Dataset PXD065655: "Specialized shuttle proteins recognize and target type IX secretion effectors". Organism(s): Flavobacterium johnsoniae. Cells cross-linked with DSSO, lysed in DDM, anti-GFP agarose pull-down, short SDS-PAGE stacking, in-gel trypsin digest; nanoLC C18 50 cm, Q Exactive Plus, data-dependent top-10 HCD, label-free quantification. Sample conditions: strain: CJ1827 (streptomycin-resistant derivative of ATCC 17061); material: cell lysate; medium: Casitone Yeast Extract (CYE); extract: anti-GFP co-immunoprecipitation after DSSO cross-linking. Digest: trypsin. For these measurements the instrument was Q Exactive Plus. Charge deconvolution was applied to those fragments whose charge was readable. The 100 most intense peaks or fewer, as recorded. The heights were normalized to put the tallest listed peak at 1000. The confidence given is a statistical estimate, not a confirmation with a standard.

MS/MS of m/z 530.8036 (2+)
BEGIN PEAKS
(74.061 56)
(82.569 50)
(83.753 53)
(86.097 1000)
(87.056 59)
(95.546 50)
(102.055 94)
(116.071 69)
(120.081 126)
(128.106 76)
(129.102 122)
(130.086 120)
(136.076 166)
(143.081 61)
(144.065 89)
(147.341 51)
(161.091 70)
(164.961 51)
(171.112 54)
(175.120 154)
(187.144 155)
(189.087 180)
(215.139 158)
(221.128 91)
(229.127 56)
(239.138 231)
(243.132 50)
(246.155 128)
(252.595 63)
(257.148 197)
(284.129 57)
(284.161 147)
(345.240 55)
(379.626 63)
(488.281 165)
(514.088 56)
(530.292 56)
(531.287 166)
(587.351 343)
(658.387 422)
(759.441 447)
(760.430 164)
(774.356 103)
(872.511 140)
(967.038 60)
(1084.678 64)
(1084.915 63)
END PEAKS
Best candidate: STLTAVIEAR, 0.99
Mods: none
Chemical formula: C45H81N13O16
Mass error: +0.2 ppm
Explained intensity: 59%
Cleavages seen: 7 of 9
From protein: LemA protein (SAMN05444388_113102, A0A1M6S338)
Residues: 70-79
Organism: Flavobacterium johnsoniae
Precursor neutral mass: 1059.593 Da
Order taken from the database: S1-T2, I7-E8
Annotated peaks:
74.061 imm. T
86.097 imm. L/I
102.055 imm. E
161.091 a2
171.112 int AV
175.120 y1
187.144 int TL-CO
189.087 b2
215.139 int TL
229.127 y2-NH3
243.132 int IE
246.155 y2
284.161 b3-H2O
488.281 y4
587.351 y5
658.387 y6
759.441 y7
872.511 y8